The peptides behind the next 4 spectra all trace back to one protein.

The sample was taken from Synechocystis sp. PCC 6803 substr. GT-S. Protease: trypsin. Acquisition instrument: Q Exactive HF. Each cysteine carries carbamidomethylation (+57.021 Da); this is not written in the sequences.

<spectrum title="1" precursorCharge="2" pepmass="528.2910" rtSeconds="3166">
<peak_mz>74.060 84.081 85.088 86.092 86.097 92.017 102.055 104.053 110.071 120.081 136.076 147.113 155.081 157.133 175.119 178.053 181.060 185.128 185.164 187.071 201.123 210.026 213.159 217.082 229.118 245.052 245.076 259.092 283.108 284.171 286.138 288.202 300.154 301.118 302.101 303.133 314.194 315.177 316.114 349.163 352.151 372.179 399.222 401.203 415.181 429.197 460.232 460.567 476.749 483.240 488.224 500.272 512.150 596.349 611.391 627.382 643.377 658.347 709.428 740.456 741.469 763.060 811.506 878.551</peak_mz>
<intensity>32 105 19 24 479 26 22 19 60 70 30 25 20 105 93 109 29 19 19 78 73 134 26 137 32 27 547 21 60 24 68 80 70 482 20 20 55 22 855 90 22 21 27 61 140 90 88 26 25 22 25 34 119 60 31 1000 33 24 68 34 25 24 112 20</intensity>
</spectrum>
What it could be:
#1 DEAIPLELR (good, 90%)
What each peak is: y5 (627.382) | b3 (316.114) | b2 (245.076) | immonium L/I (86.097) | a2 (217.082) | y7 (811.506) | internal-AI-CO (157.133) | y1 (175.119) | b4 (429.197) | y2 (288.202) | a4 (401.203) | y5 2+ (314.194) | immonium E (102.055) | internal-AI (185.128)

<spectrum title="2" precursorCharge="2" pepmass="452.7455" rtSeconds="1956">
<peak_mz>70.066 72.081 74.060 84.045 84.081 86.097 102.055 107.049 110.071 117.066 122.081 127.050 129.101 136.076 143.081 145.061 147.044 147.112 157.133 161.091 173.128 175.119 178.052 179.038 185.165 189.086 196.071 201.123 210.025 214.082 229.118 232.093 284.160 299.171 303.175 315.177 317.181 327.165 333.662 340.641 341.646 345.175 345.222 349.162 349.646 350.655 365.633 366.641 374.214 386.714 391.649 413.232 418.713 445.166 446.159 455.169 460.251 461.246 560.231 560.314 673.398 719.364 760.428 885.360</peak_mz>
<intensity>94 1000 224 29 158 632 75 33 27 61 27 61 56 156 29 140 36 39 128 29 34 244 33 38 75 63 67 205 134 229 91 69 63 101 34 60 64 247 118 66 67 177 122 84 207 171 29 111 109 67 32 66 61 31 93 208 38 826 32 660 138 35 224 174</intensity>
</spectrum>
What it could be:
#1 [+43.0058]-TSLVSAQR (good, 85%)
What each peak is: immonium V (72.081) | y4 (461.246) | y5 (560.314) | immonium L/I (86.097) | b3-H2O (327.165) | y1 (175.119) | b2-H2O (214.082) | immonium T (74.060) | y7 (760.428) | internal-SL (201.123) | b3 (345.175) | b1 (145.061) | y6 (673.398) | y3 (374.214) | b2 (232.093) | a3 (317.181) | a1 (117.066) | internal-SL-CO (173.128) | y2 (303.175) | immonium Q-NH3 (84.045)

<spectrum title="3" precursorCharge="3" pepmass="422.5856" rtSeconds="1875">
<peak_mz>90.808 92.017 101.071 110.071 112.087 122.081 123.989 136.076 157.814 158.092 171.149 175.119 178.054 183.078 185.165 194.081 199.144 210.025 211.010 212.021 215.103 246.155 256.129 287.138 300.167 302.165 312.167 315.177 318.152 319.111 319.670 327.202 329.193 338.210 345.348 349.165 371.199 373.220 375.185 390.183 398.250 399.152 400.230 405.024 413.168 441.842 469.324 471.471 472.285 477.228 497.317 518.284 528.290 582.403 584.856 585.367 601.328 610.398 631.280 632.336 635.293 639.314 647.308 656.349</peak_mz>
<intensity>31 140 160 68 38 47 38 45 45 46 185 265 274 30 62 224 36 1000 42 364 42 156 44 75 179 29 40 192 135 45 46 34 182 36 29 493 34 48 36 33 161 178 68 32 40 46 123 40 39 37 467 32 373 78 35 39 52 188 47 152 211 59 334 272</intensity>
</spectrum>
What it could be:
#1 RLQVIQGAAPGR (firm, 99%)
What each peak is: b4 (497.317) | y6 (528.290) | y7 (656.349) | y1 (175.119) | b5 (610.398) | y3 (329.193) | b3 (398.250) | immonium Q (101.071) | a4 (469.324) | y4 (400.230) | y7-NH3 (639.314) | y1-NH3 (158.092) | y3-NH3 (312.167) | immonium R-NH3 (112.087)

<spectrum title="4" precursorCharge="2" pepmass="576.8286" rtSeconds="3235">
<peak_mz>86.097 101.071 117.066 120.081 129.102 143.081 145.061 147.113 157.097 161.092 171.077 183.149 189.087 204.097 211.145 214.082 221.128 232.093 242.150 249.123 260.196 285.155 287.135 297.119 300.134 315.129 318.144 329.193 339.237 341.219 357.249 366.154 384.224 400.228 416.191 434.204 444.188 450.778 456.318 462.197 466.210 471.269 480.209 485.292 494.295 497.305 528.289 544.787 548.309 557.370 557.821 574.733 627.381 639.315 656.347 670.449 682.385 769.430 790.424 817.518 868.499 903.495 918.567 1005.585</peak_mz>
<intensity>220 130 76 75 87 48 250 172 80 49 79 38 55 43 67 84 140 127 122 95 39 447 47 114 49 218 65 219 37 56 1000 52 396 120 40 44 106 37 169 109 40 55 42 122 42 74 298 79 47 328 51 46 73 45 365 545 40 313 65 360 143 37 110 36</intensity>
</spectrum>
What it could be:
#1 [+43.0058]-LQVIQGAAPGR (good, 90%)
What each peak is: b2 (285.155) | b3 (384.224) | y7 (656.347) | y8 (769.430) | y6 (528.289) | immonium L/I (86.097) | y3 (329.193) | y9 (868.499) | immonium Q (101.071) | y4 (400.228) | a1 (129.102) | b1 (157.097) | b4 (497.305) | internal-QVI (341.219) | y5 (471.269) | y7-NH3 (639.315) | b6 (682.385) | b9-H2O (903.495)

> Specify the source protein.
Phycobilisome 32.1 kDa linker polypeptide, phycocyanin-associated, rod 2 (cpcC2, P73204).

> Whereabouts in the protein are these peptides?
TSLVSAQR (2-9), DEAIPLELR (16-24), RLQVIQGAAPGR (224-235), LQVIQGAAPGR (225-235).

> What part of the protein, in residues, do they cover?
11% coverage, from 29 of 273 residues.